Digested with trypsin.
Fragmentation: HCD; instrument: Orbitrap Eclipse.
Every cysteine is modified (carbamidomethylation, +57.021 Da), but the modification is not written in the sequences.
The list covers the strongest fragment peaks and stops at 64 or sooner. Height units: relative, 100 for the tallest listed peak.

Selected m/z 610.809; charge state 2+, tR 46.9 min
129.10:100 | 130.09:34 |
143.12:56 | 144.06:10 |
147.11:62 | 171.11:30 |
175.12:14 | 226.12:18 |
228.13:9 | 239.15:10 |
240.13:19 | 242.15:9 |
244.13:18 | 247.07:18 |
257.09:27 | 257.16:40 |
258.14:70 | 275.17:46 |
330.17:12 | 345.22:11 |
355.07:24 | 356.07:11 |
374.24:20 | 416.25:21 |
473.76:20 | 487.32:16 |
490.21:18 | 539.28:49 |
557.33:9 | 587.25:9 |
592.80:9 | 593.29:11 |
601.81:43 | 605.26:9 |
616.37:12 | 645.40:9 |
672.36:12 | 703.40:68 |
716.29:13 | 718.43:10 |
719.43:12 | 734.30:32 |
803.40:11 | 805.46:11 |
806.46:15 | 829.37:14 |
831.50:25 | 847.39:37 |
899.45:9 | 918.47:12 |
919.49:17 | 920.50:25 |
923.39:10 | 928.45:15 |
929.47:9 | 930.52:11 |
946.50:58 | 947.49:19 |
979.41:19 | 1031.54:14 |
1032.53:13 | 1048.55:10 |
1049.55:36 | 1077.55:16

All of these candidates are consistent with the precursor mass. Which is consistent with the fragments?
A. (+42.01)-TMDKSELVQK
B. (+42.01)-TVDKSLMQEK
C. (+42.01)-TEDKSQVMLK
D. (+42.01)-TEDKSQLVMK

A, i.e. (+42.01)-TMDKSELVQK.

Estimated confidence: very strong, 99%
Labelled peaks: y1-H2O 129.10 | y1-NH3 130.09 | b1 144.06 | y1 147.11 | internal VQ 228.13 | internal DK 244.13 | internal MD 247.07 | b2-H2O 257.09 | y2-H2O 257.16 | y2-NH3 258.14 | y2 275.17 | internal SEL 330.17 | y3 374.24 | y7 2+ 416.25 | y8 2+ 473.76 | y4 487.32 | y9 2+ 539.28 | b5-H2O 587.25 | prec-H2O 2+ 601.81 | b5 605.26 | y5 616.37 | y6 703.40 | b6-H2O 716.29 | b6 734.30 | b7-H2O 829.37 | b7 847.39 | y9 1077.55